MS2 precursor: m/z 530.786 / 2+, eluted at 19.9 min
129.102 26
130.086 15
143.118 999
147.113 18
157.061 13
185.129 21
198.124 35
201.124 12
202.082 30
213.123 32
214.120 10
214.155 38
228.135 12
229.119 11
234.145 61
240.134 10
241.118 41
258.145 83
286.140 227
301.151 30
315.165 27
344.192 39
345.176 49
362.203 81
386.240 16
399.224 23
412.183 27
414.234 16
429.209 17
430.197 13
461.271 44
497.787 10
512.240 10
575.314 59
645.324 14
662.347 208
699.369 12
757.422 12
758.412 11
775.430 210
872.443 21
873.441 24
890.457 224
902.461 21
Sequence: [+57.0215]-LDLSNVQSK
Match confidence: likely
Observed mass: 1059.557 Da
Annotation: 147.113 -> y(1), 234.145 -> y(2), 362.203 -> y(3), 461.271 -> y(4), 575.314 -> y(5), 662.347 -> y(6), 775.430 -> y(7), 890.457 -> y(8), 286.140 -> b(2), 399.224 -> b(3), 699.369 -> b(6), 129.102 -> y(1)-H2O, 130.086 -> y(1)-NH3, 344.192 -> y(3)-H2O, 345.176 -> y(3)-NH3, 645.324 -> y(6)-NH3, 757.422 -> y(7)-H2O, 872.443 -> y(8)-H2O, 143.118 -> a(1), 258.145 -> a(2), 201.124 -> internal LS, 202.082 -> internal SN, 214.120 -> internal NV, 228.135 -> internal VQ, 229.119 -> internal DL, 301.151 -> internal SNV, 315.165 -> internal LSN, 414.234 -> internal LSNV, 429.209 -> internal SNVQ

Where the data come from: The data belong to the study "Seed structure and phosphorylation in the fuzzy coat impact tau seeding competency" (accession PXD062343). The sample analysed here came from Homo sapiens. The study asks how tau filament core structure and phosphorylation of the disordered fuzzy coat affect tau seeding in primary neurons and mice. For the proteomics part, tau was phosphorylated in vitro with single kinases (CK1 delta, GSK3 beta, SAPK4) or a combination of all three. Excised gel bands were analysed by LC-MS/MS to map phosphorylation sites against untreated tau, with one run per treatment. Experimental condition: treatment: GSK3 beta + SAPK4 (MAPK13) + CK1 delta kinases. The proteins were cleaved with trypsin. Fragmentation: HCD; instrument: Orbitrap Exploris 480.